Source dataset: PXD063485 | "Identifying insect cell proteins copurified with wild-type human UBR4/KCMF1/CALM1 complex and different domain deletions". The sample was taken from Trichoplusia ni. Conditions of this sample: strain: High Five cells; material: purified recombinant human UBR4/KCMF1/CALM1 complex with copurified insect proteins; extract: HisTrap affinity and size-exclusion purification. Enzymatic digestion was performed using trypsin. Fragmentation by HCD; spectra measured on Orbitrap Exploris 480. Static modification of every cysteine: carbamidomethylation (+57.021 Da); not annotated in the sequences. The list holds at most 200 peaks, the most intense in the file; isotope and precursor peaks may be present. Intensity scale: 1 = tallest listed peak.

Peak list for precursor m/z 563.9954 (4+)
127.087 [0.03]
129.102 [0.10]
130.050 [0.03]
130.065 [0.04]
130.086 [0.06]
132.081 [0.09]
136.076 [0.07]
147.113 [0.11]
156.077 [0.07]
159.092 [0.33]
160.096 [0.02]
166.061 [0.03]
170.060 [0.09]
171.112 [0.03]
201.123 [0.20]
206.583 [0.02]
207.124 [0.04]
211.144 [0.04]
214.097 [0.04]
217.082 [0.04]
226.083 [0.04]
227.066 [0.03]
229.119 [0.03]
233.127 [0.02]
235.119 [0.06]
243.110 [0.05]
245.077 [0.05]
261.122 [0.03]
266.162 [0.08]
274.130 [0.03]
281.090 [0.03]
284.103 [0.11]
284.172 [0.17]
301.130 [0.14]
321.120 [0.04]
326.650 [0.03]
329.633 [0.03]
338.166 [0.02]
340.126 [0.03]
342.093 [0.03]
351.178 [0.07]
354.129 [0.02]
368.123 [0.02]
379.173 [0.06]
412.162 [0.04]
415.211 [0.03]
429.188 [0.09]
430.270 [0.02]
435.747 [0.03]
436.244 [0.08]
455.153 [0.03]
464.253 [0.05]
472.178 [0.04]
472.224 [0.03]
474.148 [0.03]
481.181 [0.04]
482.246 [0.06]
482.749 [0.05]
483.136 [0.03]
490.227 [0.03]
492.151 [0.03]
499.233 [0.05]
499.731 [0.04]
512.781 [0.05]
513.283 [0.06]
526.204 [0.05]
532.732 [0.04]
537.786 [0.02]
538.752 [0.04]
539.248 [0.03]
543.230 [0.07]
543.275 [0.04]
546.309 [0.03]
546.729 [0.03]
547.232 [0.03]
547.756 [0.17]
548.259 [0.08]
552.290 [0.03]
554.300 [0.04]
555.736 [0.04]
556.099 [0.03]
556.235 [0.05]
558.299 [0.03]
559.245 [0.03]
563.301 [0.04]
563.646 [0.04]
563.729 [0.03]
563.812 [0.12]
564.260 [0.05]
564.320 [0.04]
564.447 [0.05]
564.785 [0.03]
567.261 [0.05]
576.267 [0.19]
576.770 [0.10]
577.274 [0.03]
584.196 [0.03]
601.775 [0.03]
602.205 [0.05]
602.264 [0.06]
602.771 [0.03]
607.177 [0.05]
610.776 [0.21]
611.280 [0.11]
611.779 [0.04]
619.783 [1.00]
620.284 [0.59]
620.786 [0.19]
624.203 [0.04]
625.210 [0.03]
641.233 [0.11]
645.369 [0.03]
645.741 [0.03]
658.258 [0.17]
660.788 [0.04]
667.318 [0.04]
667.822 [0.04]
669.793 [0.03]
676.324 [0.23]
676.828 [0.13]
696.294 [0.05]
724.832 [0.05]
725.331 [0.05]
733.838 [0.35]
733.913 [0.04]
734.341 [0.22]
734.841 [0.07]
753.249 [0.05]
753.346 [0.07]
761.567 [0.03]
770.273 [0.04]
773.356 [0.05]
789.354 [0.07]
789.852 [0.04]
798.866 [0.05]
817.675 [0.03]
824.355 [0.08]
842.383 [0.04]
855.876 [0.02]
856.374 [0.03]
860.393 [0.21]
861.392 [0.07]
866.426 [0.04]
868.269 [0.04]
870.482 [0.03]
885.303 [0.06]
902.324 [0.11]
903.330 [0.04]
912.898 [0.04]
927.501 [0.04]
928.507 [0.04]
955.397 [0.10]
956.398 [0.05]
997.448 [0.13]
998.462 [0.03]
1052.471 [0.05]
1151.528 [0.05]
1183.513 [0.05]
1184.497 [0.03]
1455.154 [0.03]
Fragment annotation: 129.102 (y1-H2O), 130.086 (y1-NH3), 147.113 (y1), 159.092 (imm. W), 160.096 (imm. W iso1), 201.123 (int(IS)), 207.124 (int(PH-CO)), 217.082 (int(DE-CO)), 227.066 (int(DE-H2O)), 229.119 (int(DI)), 235.119 (int(PH)), 243.110 (int(NQ)), 245.077 (int(DE)), 266.162 (y2-H2O), 284.103 (b2-NH3), 284.172 (y2), 301.130 (b2), 379.173 (int(SGPH)), 412.162 (b3-NH3), 415.211 (y3), 429.188 (b3), 472.178 (int(NQND)), 474.148 (int(NDED)), 490.227 (y8-H2O^2), 499.233 (y8^2), 499.731 (y8^2 iso1), 526.204 (b4-NH3), 538.752 (y9-H2O^2), 543.230 (b4), 543.275 (y4), 547.756 (y9^2), 548.259 (y9^2 iso1), 567.261 (y10-H2O^2), 576.267 (y10^2), 576.770 (y10^2 iso1), 577.274 (y10^2 iso2), 610.776 (y11-H2O^2), 611.280 (y11-H2O^2 iso1), 611.779 (y11-H2O^2 iso2), 619.783 (y11^2), 620.284 (y11^2 iso1), 620.786 (y11^2 iso2), 641.233 (b5-NH3), 658.258 (b5), 667.318 (y12-H2O^2), 667.822 (y12-H2O^2 iso1), 676.324 (y12^2), 676.828 (y12^2 iso1), 724.832 (y13-H2O^2), 725.331 (y13-H2O^2 iso1), 733.838 (y13^2), 734.341 (y13^2 iso1), 734.841 (y13^2 iso2), 770.273 (b6-NH3), 773.356 (y6), 789.354 (y14-H2O^2), 789.852 (y14-H2O^2 iso1), 842.383 (y7-H2O), 855.876 (y15^2), 856.374 (y15^2 iso1), 860.393 (y7), 861.392 (y7 iso1), 885.303 (b7-NH3), 902.324 (b7), 903.330 (b7 iso1), 912.898 (y16^2), 997.448 (y8), 1151.528 (y10)
Peptide candidates:
- WNQNDEDISGPHSTEQMHK - 99%
Modified residues: none
Calculated mass: 2251.9553 Da
Precursor mass error: -1.2 ppm
Share of listed intensity explained: 67%
Backbone bonds with an ion: 16 of 18
Protein: CD2 antigen cytoplasmic tail-binding protein 2 homolog (LOC113496514, A0A7E5VT85)
Measured neutral mass: 2251.952 Da
Order taken from the database: W1-N2, T14-E15